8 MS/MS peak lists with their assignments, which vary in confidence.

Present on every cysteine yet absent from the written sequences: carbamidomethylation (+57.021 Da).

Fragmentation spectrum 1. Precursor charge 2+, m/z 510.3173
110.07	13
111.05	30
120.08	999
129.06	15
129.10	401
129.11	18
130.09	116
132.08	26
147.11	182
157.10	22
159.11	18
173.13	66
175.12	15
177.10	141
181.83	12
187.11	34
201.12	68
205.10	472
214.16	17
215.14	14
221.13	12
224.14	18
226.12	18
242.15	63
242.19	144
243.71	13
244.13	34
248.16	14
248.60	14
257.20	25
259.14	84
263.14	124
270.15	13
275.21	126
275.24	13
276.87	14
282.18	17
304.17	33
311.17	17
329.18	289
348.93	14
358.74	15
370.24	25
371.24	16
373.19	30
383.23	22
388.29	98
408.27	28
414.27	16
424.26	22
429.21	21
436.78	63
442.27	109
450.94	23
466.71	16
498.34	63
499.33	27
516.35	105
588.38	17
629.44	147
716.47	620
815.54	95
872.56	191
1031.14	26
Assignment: FGVSIQLKK
Confidence: firm, 99%
Lower-ranked matches: n/a
Intensity explained: 88%
Interpreted peaks: 120.08 imm(F) | 716.47 y6 | 205.10 b2 | 129.10 y1-H2O | 329.18 SIQ internal | 872.56 y8 | 147.11 y1 | 629.44 y5 | 242.19 LK internal | 177.10 a2 | 275.21 y2 | 130.09 y1-NH3 | 442.27 SIQL internal | 516.35 y4 | 388.29 y3 | 815.54 y7 | 201.12 SI internal | 173.13 SI-CO internal | 242.15 IQ internal | 436.78 y8²⁺ | 498.34 y4-H2O | 187.11 VS internal | 244.13 GVS internal | 304.17 b3 | 373.19 b4-H2O | 408.27 y7²⁺ | 499.33 y4-NH3 | 257.20 y2-H2O | 370.24 QLK internal | 157.10 GV internal | 226.12 GVS-H2O internal | 159.11 VS-CO internal | 214.16 IQ-CO internal | 311.17 SIQ-H2O internal | 358.74 y6²⁺

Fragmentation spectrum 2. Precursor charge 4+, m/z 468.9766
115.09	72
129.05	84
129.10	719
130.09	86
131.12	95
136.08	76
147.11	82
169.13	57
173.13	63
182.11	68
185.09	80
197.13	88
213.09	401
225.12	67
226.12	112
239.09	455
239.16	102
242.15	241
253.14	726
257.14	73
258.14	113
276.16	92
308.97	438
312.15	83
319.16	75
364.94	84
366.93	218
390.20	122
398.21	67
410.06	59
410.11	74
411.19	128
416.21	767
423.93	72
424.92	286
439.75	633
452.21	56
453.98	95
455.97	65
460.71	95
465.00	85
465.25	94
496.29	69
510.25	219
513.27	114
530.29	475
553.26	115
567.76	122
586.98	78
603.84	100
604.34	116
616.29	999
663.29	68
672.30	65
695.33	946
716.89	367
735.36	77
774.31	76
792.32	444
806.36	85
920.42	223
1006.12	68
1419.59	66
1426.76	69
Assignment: KTDAPQPDVKEEEEEK via the M+1 peak
Confidence: good, 90%
Lower-ranked matches: n/a
Intensity explained: 37%
Interpreted peaks: 616.29 y10²⁺ | 416.21 b4 | 129.10 y1-H2O | 792.32 y6 | 920.42 y7 | 510.25 y8²⁺ | 411.19 y10³⁺ | 567.76 y9²⁺ | 513.27 b5 | 258.14 y2-H2O | 460.71 y7²⁺ | 276.16 y2 | 130.09 y1-NH3 | 312.15 PDV internal | 147.11 y1 | 774.31 y6-H2O | 257.14 b5²⁺ | 663.29 y5 | 398.21 b4-H2O

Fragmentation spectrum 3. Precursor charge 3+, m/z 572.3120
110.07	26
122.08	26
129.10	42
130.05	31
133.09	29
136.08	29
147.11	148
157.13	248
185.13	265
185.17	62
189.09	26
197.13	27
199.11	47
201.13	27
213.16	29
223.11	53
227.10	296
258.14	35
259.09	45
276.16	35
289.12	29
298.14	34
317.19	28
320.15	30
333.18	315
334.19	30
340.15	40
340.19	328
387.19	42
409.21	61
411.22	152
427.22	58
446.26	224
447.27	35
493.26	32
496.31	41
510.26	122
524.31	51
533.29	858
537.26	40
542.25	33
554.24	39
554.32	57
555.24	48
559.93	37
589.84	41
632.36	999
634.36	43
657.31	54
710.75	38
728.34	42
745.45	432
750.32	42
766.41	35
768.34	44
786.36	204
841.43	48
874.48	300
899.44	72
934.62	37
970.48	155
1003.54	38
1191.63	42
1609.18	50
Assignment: IAPQ[+0.9840]LSTEELVSLGEK
Confidence: firm, 99%
Lower-ranked matches: n/a
Intensity explained: 78%
Interpreted peaks: 632.36 y6 | 533.29 y5 | 745.45 y7 | 340.19 PQ[+0.9840]L internal | 333.18 y3 | 874.48 y8 | 227.10 PQ[+0.9840] internal | 185.13 b2 | 157.13 a2 | 446.26 y4 | 970.48 b9 | 411.22 b4 | 147.11 y1 | 185.17 LV-CO internal | 427.22 PQ[+0.9840]LS internal | 657.31 PQ[+0.9840]LSTE internal | 524.31 b5 | 841.43 b8 | 199.11 PQ[+0.9840]-CO internal | 259.09 EE internal | 1191.63 y11 | 129.10 y1-H2O | 496.31 a5 | 1003.54 y9 | 258.14 y2-H2O | 276.16 y2 | 298.14 APQ[+0.9840] internal | 213.16 LV internal | 201.13 LS internal | 189.09 ST internal

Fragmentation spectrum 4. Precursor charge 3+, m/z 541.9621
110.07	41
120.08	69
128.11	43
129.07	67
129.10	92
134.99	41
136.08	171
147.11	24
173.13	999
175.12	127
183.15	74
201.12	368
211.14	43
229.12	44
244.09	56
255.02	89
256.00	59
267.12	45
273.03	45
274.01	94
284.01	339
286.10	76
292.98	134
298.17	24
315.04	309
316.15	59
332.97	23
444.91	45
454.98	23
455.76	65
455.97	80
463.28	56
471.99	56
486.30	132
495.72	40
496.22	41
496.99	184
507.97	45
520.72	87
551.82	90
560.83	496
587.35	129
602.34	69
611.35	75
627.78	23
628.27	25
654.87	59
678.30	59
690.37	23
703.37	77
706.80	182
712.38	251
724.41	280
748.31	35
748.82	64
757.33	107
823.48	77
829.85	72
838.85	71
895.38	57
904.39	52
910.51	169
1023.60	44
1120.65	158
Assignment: TVDSTPLSVHTPTLR
Confidence: firm, 99%
Lower-ranked matches: n/a
Intensity explained: 55%
Interpreted peaks: 173.13 a2 | 560.83 y10²⁺ | 201.12 b2 | 724.41 y6 | 712.38 y13²⁺ | 910.51 y8 | 1120.65 y10 | 486.30 y4 | 587.35 y5 | 175.12 y1 | 551.82 y10-H2O²⁺ | 703.37 y13-H2O²⁺ | 823.48 y7 | 611.35 y11²⁺ | 183.15 PL-CO internal | 602.34 y11-H2O²⁺ | 455.76 y8²⁺ | 316.15 b3 | 654.87 y12²⁺ | 1023.60 y9 | 211.14 PL internal | 110.07 imm(H) | 298.17 PLS internal

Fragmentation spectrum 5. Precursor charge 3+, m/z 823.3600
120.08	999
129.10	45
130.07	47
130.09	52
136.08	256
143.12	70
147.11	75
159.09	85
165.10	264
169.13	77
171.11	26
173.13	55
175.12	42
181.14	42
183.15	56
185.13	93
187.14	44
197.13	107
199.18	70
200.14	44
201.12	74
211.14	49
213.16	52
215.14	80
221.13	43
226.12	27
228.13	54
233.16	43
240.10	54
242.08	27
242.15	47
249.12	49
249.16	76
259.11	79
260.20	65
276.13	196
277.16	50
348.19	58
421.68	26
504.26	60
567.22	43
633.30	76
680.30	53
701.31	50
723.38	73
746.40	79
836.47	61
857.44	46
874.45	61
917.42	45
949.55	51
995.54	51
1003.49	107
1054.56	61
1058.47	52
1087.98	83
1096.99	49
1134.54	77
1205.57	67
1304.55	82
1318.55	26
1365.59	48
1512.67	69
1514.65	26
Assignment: FQQ[+0.9840]DDAHIFCAMEQIEDEIK
Confidence: fair, 75%
Lower-ranked matches: FQQDDAHIFCAMEQIEDEIK via the M+1 peak (speculative, 25%)
Interpreted peaks (first sequence): 120.08 imm(F) | 276.13 b2 | 1003.49 y8 | 1087.98 y18-H2O²⁺ | 259.11 b2-NH3 | 746.40 y6 | 1134.54 y9 | 633.30 y5 | 147.11 y1 | 1512.67 y12 | 1205.57 y10 | 260.20 y2 | 874.45 y7 | 504.26 y4 | 130.09 y1-NH3 | 1096.99 y18²⁺ | 1365.59 y11 | 242.15 QI internal | 917.42 y15²⁺ | 129.10 y1-H2O

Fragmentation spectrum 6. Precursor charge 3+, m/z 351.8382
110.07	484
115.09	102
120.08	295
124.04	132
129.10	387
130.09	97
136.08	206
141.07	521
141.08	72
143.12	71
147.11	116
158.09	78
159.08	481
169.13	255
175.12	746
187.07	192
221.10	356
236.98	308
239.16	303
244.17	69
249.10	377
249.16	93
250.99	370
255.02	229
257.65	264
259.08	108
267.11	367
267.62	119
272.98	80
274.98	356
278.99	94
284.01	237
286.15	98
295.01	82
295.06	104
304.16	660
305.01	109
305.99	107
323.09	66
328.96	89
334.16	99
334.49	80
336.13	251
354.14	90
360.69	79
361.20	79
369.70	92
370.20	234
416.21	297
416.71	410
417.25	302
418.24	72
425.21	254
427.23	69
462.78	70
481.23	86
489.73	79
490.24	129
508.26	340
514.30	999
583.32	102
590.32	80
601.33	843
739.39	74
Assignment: GEEHSPLER
Confidence: firm, 99%
Lower-ranked matches: n/a
Intensity explained: 42%
Interpreted peaks: 514.30 y4 | 601.33 y5 | 175.12 y1 | 304.16 y2 | 110.07 imm(H) | 159.08 a2 | 417.25 y3 | 257.65 y4²⁺ | 425.21 y7-H2O²⁺ | 336.13 EHS-H2O internal | 187.07 b2 | 583.32 y5-H2O | 286.15 y2-H2O | 369.70 y6²⁺ | 354.14 EHS internal | 360.69 y6-H2O²⁺ | 489.73 y8-H2O²⁺ | 158.09 y1-NH3

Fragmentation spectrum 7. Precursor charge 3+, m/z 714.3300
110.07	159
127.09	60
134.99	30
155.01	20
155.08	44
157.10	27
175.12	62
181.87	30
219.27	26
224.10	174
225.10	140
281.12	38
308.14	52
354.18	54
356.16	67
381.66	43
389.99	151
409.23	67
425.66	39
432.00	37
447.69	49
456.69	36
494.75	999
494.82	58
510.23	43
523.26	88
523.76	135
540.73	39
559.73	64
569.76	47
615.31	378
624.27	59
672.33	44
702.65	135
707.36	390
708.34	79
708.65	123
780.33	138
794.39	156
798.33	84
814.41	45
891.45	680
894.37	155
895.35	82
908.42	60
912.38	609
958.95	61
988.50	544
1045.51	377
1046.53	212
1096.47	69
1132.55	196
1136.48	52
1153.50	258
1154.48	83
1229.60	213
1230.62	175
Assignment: HSTPSNSSNPSGPPSPNSPHR
Confidence: firm, 99%
Lower-ranked matches: n/a
Intensity explained: 80%
Interpreted peaks: 494.75 y9²⁺ | 891.45 y8 | 912.38 b9 | 988.50 y9 | 707.36 y6 | 615.31 y12²⁺ | 1045.51 y10 | 1153.50 b12 | 1229.60 y12 | 1132.55 y11 | 110.07 imm(H) | 794.39 y7 | 894.37 b9-H2O | 225.10 b2 | 780.33 b8-H2O | 708.65 p-NH3³⁺ | 523.26 y10²⁺ | 798.33 b8 | 895.35 b9-NH3 | 1096.47 b11 | 356.16 b7²⁺ | 409.23 y3 | 175.12 y1 | 958.95 y19²⁺ | 908.42 y18²⁺ | 127.09 GP-CO internal | 624.27 b6 | 354.18 y6²⁺ | 1136.48 b12-NH3 | 308.14 b3-H2O | 447.69 b9-H2O²⁺ | 672.33 y13²⁺ | 155.08 GP internal | 510.23 b5 | 456.69 b9²⁺

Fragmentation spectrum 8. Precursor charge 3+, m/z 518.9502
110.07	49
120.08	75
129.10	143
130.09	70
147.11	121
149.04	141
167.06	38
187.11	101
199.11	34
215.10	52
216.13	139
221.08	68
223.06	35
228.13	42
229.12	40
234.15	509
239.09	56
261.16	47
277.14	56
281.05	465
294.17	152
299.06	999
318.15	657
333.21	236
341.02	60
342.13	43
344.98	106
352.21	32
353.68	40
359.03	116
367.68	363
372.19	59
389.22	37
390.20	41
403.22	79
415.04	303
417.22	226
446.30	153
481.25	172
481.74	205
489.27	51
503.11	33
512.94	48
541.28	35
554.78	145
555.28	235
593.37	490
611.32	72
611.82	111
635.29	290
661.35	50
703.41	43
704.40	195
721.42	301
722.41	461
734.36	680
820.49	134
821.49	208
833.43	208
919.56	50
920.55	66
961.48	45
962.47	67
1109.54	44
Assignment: HRPEDVVQFLVSK via the M+1 peak
Confidence: good, 85%
Lower-ranked matches: HRPEDVVQ[+0.9840]FLVSK (speculative, 5%)
Intensity explained: 59%
Interpreted peaks (first sequence): 734.36 b6 | 318.15 b5²⁺ | 234.15 y2 | 593.37 y5 | 367.68 b6²⁺ | 721.42 y6 | 635.29 b5 | 333.21 y3 | 417.22 b7²⁺ | 833.43 b7 | 704.40 y6-NH3 | 481.25 b8²⁺ | 446.30 y4 | 294.17 b2 | 554.78 b9²⁺ | 129.10 y1-H2O | 216.13 y2-H2O | 820.49 y7 | 147.11 y1 | 187.11 b3-H2O²⁺ | 120.08 imm(F) | 611.32 b10²⁺ | 130.09 y1-NH3 | 277.14 b2-NH3 | 215.10 DV internal | 919.56 y8 | 110.07 imm(H) | 512.94 p-NH3³⁺ | 261.16 FL internal | 961.48 b8 | 703.41 y6-H2O | 342.13 PED internal | 228.13 VQ internal | 389.22 QFL internal | 352.21 y6-H2O²⁺

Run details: The sample under study is from Homo sapiens. Enzyme: trypsin. Frag. method: HCD.